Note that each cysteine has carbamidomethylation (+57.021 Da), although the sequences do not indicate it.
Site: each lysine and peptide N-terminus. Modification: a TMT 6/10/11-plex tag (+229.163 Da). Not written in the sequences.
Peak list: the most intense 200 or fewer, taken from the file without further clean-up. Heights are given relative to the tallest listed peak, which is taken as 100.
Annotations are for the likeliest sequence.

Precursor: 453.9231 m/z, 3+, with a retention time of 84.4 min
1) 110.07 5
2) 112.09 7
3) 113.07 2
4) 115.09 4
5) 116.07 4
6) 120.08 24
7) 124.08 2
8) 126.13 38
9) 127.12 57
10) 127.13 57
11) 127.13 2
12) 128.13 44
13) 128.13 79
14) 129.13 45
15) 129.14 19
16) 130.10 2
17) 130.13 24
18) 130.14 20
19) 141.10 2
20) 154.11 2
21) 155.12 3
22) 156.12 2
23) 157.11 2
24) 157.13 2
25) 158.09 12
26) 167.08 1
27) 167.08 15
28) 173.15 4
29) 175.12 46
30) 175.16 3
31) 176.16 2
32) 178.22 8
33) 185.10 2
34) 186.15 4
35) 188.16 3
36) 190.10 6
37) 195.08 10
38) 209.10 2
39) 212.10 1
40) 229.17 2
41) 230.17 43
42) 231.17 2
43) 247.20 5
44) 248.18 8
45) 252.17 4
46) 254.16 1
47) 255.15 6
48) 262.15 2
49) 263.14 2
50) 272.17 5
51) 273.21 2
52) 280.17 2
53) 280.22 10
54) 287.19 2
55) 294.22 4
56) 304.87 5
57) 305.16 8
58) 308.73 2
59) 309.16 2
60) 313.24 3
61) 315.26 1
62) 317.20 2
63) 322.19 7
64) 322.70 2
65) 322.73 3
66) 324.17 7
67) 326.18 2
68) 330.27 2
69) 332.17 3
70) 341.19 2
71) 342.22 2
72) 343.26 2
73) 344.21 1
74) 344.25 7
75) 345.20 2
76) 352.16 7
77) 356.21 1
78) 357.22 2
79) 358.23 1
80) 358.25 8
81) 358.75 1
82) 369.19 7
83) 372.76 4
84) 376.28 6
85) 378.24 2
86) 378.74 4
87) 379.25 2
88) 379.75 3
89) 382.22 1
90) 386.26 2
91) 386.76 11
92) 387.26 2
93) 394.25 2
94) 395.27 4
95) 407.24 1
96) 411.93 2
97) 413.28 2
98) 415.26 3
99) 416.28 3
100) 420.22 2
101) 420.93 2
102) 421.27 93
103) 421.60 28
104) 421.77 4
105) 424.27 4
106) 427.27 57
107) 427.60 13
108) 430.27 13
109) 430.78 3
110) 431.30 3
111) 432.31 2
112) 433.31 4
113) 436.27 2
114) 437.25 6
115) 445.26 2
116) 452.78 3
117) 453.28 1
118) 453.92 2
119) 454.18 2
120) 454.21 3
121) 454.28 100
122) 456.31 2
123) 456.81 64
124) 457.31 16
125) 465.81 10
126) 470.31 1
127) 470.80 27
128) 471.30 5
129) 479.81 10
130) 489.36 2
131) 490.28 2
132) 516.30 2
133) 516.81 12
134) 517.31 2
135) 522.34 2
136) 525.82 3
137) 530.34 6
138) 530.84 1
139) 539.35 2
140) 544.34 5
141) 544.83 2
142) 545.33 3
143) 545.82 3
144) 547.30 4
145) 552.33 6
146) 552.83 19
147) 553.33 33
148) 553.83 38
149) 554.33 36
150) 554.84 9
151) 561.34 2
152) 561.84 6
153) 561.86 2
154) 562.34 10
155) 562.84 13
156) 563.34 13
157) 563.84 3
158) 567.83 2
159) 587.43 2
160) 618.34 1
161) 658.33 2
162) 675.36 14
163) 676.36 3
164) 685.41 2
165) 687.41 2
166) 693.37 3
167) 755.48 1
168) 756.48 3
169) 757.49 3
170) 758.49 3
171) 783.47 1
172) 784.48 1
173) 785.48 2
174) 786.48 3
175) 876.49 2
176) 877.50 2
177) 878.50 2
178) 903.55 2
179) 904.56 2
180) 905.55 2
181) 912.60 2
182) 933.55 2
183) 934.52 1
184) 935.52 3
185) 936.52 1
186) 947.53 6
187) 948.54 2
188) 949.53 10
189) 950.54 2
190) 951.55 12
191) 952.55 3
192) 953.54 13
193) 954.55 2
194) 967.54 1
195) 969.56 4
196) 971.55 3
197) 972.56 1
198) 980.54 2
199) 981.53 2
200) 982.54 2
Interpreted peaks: 175.12 (y1 +R), 322.19 (y2 +F), 587.43 (b1 +K), 294.22 (b1^2), 322.73 (b2^2 +G), 358.25 (b3^2 +A), 386.76 (b4^2 +G), 157.11 (y1-H2O), 158.09 (y1-NH3), 305.16 (y2-NH3), 490.28 (y4-H3PO4), 547.30 (y5-H3PO4), 618.34 (y6-H3PO4), 675.36 (y7-H3PO4), 755.48 (b4-NH3), 378.24 (b4-NH3^2), 470.80 (b6-H3PO4^2), 544.34 (b7-H3PO4^2), 421.27 (prec-H3PO4^3), 453.92 (prec^3), 112.09 (imm(R-NH3)), 120.08 (imm(F)), 230.17 (whole tag), 126.13 (reporter), 127.12 (reporter), 127.13 (reporter), 127.13 (reporter), 128.13 (reporter), 128.13 (reporter), 129.13 (reporter), 129.14 (reporter), 130.13 (reporter), 130.14 (reporter), 231.17 (whole tag iso1), 358.75 (b3^2 iso1), 387.26 (b4^2 iso1), 421.60 (prec-H3PO4^3 iso1), 471.30 (b6-H3PO4^2 iso1), 676.36 (y7-H3PO4 iso1)
Plausible peptides:
- KGAGS(+79.97)VFR: 0.99
Molecular formula: C52[13C]8H101N14[15N]2O17P; Error: -0.2 ppm; Intensity explained: 45%; Protein match: Large ribosomal subunit protein uL2 (Rpl8, P62918); Position in protein: 10-17; Neutral mass: 1358.747 Da

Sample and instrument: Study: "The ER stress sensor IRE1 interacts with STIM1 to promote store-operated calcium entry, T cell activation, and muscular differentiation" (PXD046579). The biological material was derived from Mus musculus. Phosphoproteomic comparison of IRE1 knockout mouse embryonic fibroblasts with knockout cells re-expressing HA-tagged IRE1, grown in 25 mM glucose medium. Biological replicates of both genotypes were TMT-labelled, pooled and analysed in a single multiplexed run after phosphopeptide enrichment. Recorded for this sample: strain: mouse embryonic fibroblasts; material: cells; medium: 25 mM glucose medium; extract: Fe-NTA phosphopeptide enrichment; mixed genotypes: IRE1 knockout and IRE1 knockout with IRE1-HA re-expression. Proteolysis: trypsin. Precursors were fragmented using HCD; instrument: Orbitrap Fusion Lumos.